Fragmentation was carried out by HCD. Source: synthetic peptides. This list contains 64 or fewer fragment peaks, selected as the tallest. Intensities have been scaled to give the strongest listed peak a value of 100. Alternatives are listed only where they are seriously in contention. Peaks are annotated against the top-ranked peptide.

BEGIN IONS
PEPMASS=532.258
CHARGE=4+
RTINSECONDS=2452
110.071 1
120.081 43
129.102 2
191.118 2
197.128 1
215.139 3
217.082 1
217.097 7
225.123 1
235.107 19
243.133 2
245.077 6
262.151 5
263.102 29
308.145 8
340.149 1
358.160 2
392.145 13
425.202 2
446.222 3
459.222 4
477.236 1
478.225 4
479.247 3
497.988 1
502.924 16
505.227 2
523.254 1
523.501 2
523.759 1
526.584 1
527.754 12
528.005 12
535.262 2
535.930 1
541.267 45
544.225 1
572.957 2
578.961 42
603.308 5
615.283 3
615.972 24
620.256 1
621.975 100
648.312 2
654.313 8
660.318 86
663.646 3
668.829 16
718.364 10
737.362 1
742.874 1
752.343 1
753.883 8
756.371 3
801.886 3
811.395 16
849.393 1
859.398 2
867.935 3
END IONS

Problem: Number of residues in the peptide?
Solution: Residue count: 18.

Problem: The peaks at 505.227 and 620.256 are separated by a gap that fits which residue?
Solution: The residue matching the gap of 115.029 is aspartate (D), residue mass 115.027.

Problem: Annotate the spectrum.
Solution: 110.071 [imm H]; 120.081 [imm F]; 215.139 [internal EL-CO]; 217.082 [internal SE]; 225.123 [internal EL-H2O]; 235.107 [a_2]; 243.133 [internal EL]; 245.077 [internal DE]; 262.151 [y_2]; 263.102 [b_2]; 308.145 [y_5^2]; 340.149 [internal DEL-H2O]; 358.160 [internal DEL]; 392.145 [b_3]; 425.202 [y_7^2]; 446.222 [y_11^3]; 477.236 [a_4]; 478.225 [y_4]; 479.247 [y_12^3]; 502.924 [y_13^3]; 505.227 [b_4]; 527.754 [precursor-H2O^4]; 528.005 [precursor-NH3^4]; 541.267 [y_14^3]; 578.961 [y_15^3]; 603.308 [y_10^2]; 615.283 [y_5]; 620.256 [b_5]; 621.975 [y_16^3]; 660.318 [y_17^3]; 668.829 [y_11^2]; 718.364 [y_12^2]; 752.343 [y_6]; 753.883 [y_13^2]; 756.371 [b_13^2]; 811.395 [y_14^2]; 849.393 [y_7]; 867.935 [y_15^2]

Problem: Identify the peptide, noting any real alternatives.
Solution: FDELDAVMSRLPHHSESR, high

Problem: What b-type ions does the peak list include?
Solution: b2, b3, b4, b5 and b13.

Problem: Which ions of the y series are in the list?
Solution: y2, y4, y5, y6, y7, y10, y11, y12, y13, y14, y15, y16 and y17.

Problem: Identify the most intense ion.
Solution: That's y_16^3 at m/z 621.975, in other words the last 16 residues (ELDAVMSRLPHHSESR), charge 3+.

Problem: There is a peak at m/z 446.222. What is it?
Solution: m/z 446.222 = y_11^3; the last 11 residues (MSRLPHHSESR), charge 3+.